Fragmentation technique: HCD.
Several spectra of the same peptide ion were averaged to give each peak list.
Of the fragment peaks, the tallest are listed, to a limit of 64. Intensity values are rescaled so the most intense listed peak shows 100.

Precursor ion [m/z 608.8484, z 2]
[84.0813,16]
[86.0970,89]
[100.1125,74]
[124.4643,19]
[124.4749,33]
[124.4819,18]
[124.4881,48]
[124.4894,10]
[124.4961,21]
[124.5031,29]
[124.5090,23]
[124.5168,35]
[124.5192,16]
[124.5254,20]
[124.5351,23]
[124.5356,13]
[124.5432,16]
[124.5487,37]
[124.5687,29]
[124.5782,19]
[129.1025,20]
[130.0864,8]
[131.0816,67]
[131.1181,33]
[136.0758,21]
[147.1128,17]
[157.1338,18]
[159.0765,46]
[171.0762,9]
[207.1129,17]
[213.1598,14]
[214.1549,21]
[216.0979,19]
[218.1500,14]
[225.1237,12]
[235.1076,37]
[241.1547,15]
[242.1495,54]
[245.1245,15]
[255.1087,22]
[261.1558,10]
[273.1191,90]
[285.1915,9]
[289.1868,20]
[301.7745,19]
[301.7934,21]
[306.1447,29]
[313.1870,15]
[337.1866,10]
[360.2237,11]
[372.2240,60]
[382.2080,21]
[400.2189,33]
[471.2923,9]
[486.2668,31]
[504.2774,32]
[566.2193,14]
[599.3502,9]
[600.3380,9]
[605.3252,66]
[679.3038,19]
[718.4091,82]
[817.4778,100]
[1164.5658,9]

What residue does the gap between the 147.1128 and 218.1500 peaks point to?
Spacing 71.0372 -> alanine (A), residue mass 71.0371.

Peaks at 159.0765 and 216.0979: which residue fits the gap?
Taking the difference yields 57.0214, in agreement with glycine (G), residue mass 57.0215.

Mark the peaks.
147.11 (y1), 218.15 (y2), 289.19 (y3), 360.22 (y4), 504.28 (y6), 605.33 (y7), 718.41 (y8), 817.48 (y9), 159.08 (b2), 216.10 (b3), 273.12 (b4), 400.22 (b5), 129.10 (y1-H2O), 130.09 (y1-NH3), 486.27 (y6-H2O), 255.11 (b4-H2O), 382.21 (b5-H2O), 131.08 (a2), 245.12 (a4), 372.22 (a5), 600.34 (precursor-NH3 2+), 213.16 (VL internal), 242.15 (GGI[Methyl] internal), 313.19 (AGGI[Methyl] internal), 84.08 (imm K-NH3), 86.10 (imm L/I)

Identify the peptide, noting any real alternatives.
* SAGGI[Methyl]VLTGSAAAK (near certain)

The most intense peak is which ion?
It is y9 at m/z 817.4778: the last 9 residues (VLTGSAAAK), charge 1+.

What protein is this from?
Co-chaperonin GroES (groES, P0A6F9), residues 21 to 34.

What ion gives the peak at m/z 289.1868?
The peak at m/z 289.1868 is y3: the last 3 residues (AAK), charge 1+.

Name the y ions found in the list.
y1, y2, y3, y4, y6, y7, y8 and y9.